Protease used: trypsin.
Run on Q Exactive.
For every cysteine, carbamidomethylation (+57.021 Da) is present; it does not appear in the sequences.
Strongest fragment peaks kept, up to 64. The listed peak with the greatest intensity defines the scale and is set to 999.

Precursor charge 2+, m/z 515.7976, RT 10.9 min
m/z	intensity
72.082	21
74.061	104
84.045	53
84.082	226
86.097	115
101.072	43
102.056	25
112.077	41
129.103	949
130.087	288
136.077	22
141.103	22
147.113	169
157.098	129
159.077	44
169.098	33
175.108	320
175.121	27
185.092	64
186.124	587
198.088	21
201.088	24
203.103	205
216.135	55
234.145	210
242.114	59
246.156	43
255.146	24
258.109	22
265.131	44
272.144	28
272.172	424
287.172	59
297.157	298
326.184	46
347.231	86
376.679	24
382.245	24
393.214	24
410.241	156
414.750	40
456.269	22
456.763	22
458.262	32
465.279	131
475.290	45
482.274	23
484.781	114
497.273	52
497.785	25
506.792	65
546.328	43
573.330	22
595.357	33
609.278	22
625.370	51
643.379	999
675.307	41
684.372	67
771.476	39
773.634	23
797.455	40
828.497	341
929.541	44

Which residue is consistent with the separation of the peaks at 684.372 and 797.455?
Observed difference: 113.083. Matching residue: leucine or isoleucine (L/I). Residue mass: 113.084.

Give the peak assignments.
147.11 y1 +K; 234.15 y2 +S; 347.23 y3 +L; 475.29 y4 +Q; 546.33 y5 +A; 643.38 y6 +P; 771.48 y7 +K; 828.50 y8 +G; 414.75 y8^2+; 929.54 y9 +T; 465.28 y9^2+; 203.10 b2 +TT; 684.37 b7; 797.46 b8 +L; 129.10 y1-H2O; 130.09 y1-NH3; 216.14 y2-H2O; 458.26 y4-NH3; 625.37 y6-H2O; 456.27 y9-H2O^2+; 456.76 y9-NH3^2+; 185.09 b2-H2O; 242.11 b3-H2O; 74.06 a1; 175.11 a2; 506.79 precursor-H2O^2+; 141.10 int. PA-CO; 159.08 int. TG; 169.10 int. PA; 186.12 int. GK; 287.17 int. TGK; 297.16 int. PAQ; 410.24 int. PAQL; 497.27 int. PAQLS; 84.05 imm. Q-NH3; 84.08 imm. K-NH3; 86.10 imm. L/I; 101.07 imm. Q

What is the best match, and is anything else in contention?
{"TTGKPAQLSK": "99%"}

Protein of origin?
rRNA-processing protein EFG1 (MDCFG202_LOCUS457160, A0A4U9ET81, Gibberella zeae), residues 393 to 402; it is shared, with other genes numbering 1.